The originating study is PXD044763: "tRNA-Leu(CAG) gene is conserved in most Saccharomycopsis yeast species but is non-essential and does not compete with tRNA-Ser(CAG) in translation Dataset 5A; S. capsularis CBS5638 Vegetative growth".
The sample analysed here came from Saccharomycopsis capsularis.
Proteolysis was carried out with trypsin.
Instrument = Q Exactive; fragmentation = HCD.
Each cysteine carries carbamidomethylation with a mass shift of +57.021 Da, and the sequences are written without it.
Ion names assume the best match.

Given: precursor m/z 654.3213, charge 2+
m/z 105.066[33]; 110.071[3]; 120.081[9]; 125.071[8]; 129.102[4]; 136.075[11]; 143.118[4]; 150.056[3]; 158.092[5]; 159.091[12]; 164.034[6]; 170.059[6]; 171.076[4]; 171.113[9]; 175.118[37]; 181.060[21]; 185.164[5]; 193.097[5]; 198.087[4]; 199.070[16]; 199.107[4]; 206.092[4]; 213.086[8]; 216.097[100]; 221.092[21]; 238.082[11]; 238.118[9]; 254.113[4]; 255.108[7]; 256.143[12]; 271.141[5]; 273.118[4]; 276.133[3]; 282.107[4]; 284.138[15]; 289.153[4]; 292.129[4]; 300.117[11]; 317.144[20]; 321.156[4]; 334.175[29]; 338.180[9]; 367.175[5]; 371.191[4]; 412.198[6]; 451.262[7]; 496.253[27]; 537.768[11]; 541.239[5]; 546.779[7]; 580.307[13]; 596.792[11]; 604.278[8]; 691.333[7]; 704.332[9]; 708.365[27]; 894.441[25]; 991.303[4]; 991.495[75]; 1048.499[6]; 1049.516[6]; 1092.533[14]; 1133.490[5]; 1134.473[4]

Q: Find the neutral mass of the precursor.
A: 1306.628 Da = 2 × (m/z − 1.00728).

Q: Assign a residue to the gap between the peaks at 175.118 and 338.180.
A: Gap of 163.062 observed, consistent with residue mass 163.063 for tyrosine (Y).

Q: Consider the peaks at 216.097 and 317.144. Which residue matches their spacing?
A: The spacing comes out at 101.047. That corresponds to threonine (T), residue mass 101.048.

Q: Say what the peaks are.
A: Y immonium 136.075 | y1-NH3+ 158.092 | W immonium 159.091 | internal-TP-CO 171.113 | y1+ 175.118 | b2-H2O+ 198.087 | b2-NH3+ 199.070 | internal-TP 199.107 | b2+ 216.097 | internal-PW-CO 256.143 | internal-PW 284.138 | a3+ 289.153 | b3-NH3+ 300.117 | b3+ 317.144 | y2-NH3+ 321.156 | y2+ 338.180 | internal-QEI 371.191 | internal-PWQ 412.198 | y3+ 451.262 | y7++ 496.253 | y8-H2O++ 537.768 | internal-PWQE 541.239 | y8++ 546.779 | y4+ 580.307 | y5-NH3+ 691.333 | y5+ 708.365 | y6+ 894.441 | y7+ 991.495 | y8+ 1092.533

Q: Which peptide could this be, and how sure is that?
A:
1) SQTPWQEIYR (confidence 0.99)

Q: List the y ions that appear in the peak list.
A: y1, y2, y3, y4, y5, y6, y7 and y8.

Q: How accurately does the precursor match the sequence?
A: Referenced to the computed m/z of 654.3226, the error is -2.0 ppm.